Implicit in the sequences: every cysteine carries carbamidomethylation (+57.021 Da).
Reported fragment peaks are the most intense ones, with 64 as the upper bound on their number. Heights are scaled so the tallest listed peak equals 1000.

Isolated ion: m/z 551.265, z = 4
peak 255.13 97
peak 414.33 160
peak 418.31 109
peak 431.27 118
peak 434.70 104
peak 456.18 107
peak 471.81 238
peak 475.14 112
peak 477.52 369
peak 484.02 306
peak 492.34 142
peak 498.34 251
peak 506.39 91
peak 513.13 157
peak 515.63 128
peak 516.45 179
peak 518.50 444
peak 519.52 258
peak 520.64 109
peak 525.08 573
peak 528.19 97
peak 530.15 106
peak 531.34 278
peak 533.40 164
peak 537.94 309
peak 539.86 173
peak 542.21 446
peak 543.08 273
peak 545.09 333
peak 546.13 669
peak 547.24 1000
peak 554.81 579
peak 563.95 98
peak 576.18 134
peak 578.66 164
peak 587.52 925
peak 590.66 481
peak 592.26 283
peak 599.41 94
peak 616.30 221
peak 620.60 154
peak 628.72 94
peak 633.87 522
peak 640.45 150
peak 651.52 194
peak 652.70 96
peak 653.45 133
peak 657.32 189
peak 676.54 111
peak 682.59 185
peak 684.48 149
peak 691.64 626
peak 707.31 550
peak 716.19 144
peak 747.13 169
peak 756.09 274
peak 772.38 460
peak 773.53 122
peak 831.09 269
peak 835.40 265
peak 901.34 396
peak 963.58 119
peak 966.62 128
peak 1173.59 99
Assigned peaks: y5 at 592.26 | y6 at 707.31 | y7 at 835.40 | y7^2 at 418.31 | y8 at 963.58 | y10 at 1173.59 | y10^2 at 587.52 | y11^2 at 651.52 | y12^2 at 716.19 | y14^2 at 831.09 | b5 at 542.21 | b6 at 657.32 | b7 at 772.38 | b8 at 901.34 | b10^2 at 563.95 | b12^2 at 684.48 | b14^3 at 537.94 | b9-H2O^2 at 506.39 | b11^2 or y16^3 at 620.60
Proposed peptides:
- RGEAQDDEKPIQKDDSNTR 99%
Mods: none; Matched intensity: 32%; Cleavages seen: 10 of 18; Species: Pogona vitticeps; Precursor neutral mass: 2201.031 Da

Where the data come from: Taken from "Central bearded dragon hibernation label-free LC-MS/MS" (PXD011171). Sample from Pogona vitticeps. The peptides come from proteins digested with trypsin. Instrument | Orbitrap Fusion Lumos. MS2 resolution: low (0.5 m/z tolerance).